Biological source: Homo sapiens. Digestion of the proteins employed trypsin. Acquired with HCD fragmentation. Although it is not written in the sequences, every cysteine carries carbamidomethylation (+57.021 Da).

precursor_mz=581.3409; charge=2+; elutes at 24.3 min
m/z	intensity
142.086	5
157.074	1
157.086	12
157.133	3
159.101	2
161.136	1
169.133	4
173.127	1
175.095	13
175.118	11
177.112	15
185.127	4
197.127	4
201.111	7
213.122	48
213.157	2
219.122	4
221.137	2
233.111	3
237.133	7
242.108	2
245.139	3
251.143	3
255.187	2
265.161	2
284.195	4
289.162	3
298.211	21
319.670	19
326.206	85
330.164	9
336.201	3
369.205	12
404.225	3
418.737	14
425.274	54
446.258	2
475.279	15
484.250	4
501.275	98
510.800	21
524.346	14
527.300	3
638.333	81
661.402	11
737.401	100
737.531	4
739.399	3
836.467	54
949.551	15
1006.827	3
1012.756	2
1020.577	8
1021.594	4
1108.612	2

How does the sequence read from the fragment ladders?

Precursor neutral mass is 1160.667 Da (m/z 581.3409, charge state 2+).

Beginning at water plus a proton (19.018), read the y ions from the C-terminus:
y1 175.118: +156.100 = R
y? 404.225: +229.107 = possibly Q + T (order not shown)
y? 501.275: +97.050 = P
y? 638.333: +137.058 = H
y? 737.401: +99.068 = V
y? 836.467: +99.066 = V
y? 949.551: +113.084 = L/I
y? 1020.577: +71.026 = A
Between the last y ion and the whole peptide (MH+): 141.10 = V with the terminal +42.01

b series (read from the N-terminus; start 1.007, a proton):
b1 142.086: +141.079 = V with the terminal +42.01
b2 213.122: +71.036 = A
b3 326.206: +113.084 = L/I
b4 425.274: +99.068 = V
b5 524.346: +99.072 = V
b6 661.402: +137.056 = H

Putting the steps together: [Acetyl]-VALVVHP[229.107 Da]R. This is not a full sequence. Any L could be I.

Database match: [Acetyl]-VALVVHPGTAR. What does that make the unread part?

GTA accounts for the 229.107 gap (calc. 229.106).
Whole peptide: calculated 1160.667 Da, measured 1160.667.

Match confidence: firm, 99%
Fragment assignments: b1 142.086 | y1 175.118 | a2 185.127 | b2 213.122 | LV internal 213.157 | VH internal 237.133 | y5(2+) 251.143 | ALV internal 284.195 | a3 298.211 | y6(2+) 319.670 | b3 326.206 | VVH internal 336.201 | y7(2+) 369.205 | y4 404.225 | y8(2+) 418.737 | b4 425.274 | y9(2+) 475.279 | y5-17 484.250 | y5 501.275 | y10(2+) 510.800 | b5 524.346 | y6 638.333 | b6 661.402 | y7 737.401 | y8 836.467 | y9 949.551 | y10 1020.577